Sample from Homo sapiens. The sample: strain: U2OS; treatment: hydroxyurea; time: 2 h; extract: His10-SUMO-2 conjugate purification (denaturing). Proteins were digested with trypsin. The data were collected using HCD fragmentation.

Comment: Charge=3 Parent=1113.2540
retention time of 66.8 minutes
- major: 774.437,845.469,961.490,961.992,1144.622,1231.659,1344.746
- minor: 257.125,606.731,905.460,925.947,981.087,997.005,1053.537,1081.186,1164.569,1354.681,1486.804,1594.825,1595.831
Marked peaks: {"774.437": "y8", "845.469": "y9", "1144.622": "y12", "1231.659": "y13", "1344.746": "y14", "1486.804": "y16", "1594.825": "b13", "961.490": "b16^2", "997.005": "b17^2", "1053.537": "b18^2", "1595.831": "b30^2", "257.125": "int(QQ)", "961.992": "b16^2 iso1"}
First choice: ALQQEQEIEQRLQQQAALSPTTAPAVSSVSK as its M+1 isotope 0.90
Elemental formula: C141H238N42O51; Matched intensity: 87%; Bond coverage: 9 of 30; Protein match: Transcriptional repressor p66-beta (GATAD2B, Q8WXI9); Taxon: Homo sapiens; Neutral mass: 3336.740 Da (M+1 peak); Order not fixed by the main ion series: A1-Q13, P20-T22, P24-S30